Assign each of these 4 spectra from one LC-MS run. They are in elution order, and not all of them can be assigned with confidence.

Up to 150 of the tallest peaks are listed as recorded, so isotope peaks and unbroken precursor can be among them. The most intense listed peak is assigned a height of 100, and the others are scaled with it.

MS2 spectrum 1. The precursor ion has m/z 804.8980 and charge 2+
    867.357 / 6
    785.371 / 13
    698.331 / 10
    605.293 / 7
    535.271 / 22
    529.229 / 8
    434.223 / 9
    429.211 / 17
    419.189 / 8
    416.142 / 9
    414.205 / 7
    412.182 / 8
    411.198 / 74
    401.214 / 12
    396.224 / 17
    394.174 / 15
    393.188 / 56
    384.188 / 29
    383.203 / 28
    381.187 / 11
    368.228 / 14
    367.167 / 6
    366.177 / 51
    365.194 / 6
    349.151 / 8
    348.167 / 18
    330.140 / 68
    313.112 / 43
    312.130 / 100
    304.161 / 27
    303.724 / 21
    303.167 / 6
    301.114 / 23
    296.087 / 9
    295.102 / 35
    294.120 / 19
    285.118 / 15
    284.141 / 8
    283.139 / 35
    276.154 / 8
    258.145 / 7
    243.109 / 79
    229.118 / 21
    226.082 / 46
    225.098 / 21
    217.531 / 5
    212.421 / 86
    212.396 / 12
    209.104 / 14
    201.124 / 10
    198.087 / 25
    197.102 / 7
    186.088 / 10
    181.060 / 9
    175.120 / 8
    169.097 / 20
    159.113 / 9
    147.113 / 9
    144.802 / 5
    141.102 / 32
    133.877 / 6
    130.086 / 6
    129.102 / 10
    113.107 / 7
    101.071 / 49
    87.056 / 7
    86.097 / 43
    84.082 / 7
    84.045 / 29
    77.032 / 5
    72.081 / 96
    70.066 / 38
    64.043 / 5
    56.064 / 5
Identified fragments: 70.07 is immonium P, 72.08 is immonium V, 84.05 is immonium E-H2O, 84.08 is immonium K-NH3, 86.10 is immonium L/I, 87.06 is immonium N, 101.07 is a(1), 129.10 is y(1)-H2O, 130.09 is y(1)-NH3, 141.10 is internal PA-CO, 147.11 is y(1), 169.10 is internal PA, 186.09 is internal AN, 201.12 is internal IS, 225.10 is b(2)-H2O, 226.08 is b(2)-NH3, 243.11 is b(2), 258.15 is y(2)-H2O, 276.15 is y(2), 283.14 is internal PAN, 284.14 is internal PAN isotope, 312.13 is b(3)-H2O, 313.11 is b(3)-NH3, 330.14 is b(3), 393.19 is y(7)++, 396.22 is internal PANI, 401.21 is a(4), 411.20 is b(4)-H2O, 412.18 is b(4)-NH3, 429.21 is b(4), 434.22 is y(4), 535.27 is y(5), 698.33 is y(6), 785.37 is y(7)
Candidate peptides: {"QNSVPANISYTGTEK": "99%"}

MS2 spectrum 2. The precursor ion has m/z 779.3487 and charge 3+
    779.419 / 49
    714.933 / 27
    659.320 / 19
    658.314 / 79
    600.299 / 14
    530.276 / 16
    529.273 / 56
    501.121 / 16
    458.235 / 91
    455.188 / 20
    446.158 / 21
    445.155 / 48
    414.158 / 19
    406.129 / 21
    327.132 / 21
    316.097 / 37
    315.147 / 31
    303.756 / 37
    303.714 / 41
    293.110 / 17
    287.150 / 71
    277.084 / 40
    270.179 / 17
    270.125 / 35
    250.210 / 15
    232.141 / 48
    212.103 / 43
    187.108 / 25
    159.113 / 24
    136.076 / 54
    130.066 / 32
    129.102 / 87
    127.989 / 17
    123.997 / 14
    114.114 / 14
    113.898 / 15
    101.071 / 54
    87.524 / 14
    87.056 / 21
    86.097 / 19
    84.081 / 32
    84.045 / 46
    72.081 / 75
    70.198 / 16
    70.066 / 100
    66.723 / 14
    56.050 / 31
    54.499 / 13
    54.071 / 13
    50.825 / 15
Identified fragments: 70.07 is immonium P, 72.08 is immonium V, 84.05 is immonium E-H2O, 84.08 is immonium K-NH3, 87.06 is immonium N, 101.07 is a(1), 136.08 is immonium Y, 212.10 is internal NP, 232.14 is y(2), 277.08 is internal M[Oxidation]E, 287.15 is a(2), 315.15 is b(2), 327.13 is internal PND, 406.13 is internal M[Oxidation]EE, 445.16 is b(3)-NH3, 446.16 is b(3)-NH3 isotope, 455.19 is internal PNDQ, 458.24 is y(4), 529.27 is y(5), 530.28 is y(5) isotope, 658.31 is y(6), 659.32 is y(6) isotope
Candidate peptides: {"QWM[Oxidation]EEVKNPNDQYEAPEGR": "90%"}

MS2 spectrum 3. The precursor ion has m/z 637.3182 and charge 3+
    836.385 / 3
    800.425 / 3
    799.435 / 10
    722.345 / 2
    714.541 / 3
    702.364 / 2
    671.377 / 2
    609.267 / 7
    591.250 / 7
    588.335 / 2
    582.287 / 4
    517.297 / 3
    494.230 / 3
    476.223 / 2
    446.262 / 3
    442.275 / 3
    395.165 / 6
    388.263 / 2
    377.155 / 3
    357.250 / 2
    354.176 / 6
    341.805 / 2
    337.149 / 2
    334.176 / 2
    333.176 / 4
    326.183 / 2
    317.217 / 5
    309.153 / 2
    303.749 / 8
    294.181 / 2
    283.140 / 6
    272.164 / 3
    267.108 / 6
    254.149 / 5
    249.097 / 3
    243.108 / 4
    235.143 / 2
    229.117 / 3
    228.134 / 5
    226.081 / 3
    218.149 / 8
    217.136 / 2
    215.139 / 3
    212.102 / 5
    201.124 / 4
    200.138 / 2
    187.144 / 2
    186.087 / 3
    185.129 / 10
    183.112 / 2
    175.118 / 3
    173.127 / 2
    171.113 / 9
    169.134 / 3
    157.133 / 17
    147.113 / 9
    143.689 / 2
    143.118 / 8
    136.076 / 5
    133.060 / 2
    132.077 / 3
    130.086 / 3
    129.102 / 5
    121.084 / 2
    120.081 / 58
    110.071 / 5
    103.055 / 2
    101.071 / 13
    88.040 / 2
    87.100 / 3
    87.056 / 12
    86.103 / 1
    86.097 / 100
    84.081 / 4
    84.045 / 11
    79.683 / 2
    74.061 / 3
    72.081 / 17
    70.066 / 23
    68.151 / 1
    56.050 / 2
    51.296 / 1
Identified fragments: 70.07 is immonium P, 72.08 is immonium V, 74.06 is y(1)++, 84.05 is immonium E-H2O, 84.08 is immonium K-NH3, 86.10 is immonium L/I, 87.06 is immonium N, 87.10 is immonium L/I isotope, 88.04 is immonium D, 101.07 is immonium Q, 110.07 is immonium H, 120.08 is immonium F, 121.08 is immonium F isotope, 129.10 is y(1)-H2O, 130.09 is y(1)-NH3, 147.11 is y(1), 157.13 is internal AL-CO, 185.13 is internal AL, 186.09 is internal NA, 200.14 is y(2)-H2O, 201.12 is y(2)-NH3, 212.10 is internal PN, 218.15 is y(2), 228.13 is internal QV, 229.12 is internal DL, 243.11 is internal NQ, 249.10 is b(2)-H2O, 267.11 is b(2), 283.14 is internal PNA, 333.18 is y(3), 354.18 is internal PNAA, 377.16 is b(3)-H2O, 395.17 is b(3), 446.26 is y(4), 476.22 is b(4)-H2O, 494.23 is b(4), 517.30 is y(5), 582.29 is internal PNAALD, 588.34 is y(6), 591.25 is b(5)-H2O, 609.27 is b(5), 702.36 is y(7), 722.35 is b(6), 799.44 is y(8), 836.39 is b(7)
Candidate peptides: {"EHQVDLNQFPNAALDAK": "99%"}

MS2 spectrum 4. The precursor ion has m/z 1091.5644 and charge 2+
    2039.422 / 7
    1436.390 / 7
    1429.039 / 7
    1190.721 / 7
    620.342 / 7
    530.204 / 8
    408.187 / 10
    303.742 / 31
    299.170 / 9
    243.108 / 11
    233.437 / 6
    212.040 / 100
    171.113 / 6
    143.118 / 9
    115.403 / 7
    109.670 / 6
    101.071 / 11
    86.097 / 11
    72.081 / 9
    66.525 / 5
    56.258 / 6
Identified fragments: 72.08 is immonium V, 86.10 is immonium L/I, 101.07 is immonium Q, 143.12 is a(2), 171.11 is b(2), 299.17 is b(3), 408.19 is y(3), 620.34 is y(5)
Candidate peptides: {"AVQNYLNVPIDTYALVNM[Oxidation]K": "60%", "other": "40%"}

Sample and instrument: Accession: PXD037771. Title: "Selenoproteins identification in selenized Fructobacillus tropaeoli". Species sampled: Fructobacillus tropaeoli. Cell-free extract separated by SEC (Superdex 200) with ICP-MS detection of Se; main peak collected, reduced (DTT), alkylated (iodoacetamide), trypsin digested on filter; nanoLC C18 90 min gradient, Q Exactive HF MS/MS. Experimental condition: strain: CRL 2034; material: cell-free extract; medium: MRSf; time: 24 h growth; extract: size-exclusion chromatography selenium peak fraction, trypsin digest. Peptides were generated by digestion with trypsin. The mass spectrometer used was Q Exactive HF, with HCD as the fragmentation method.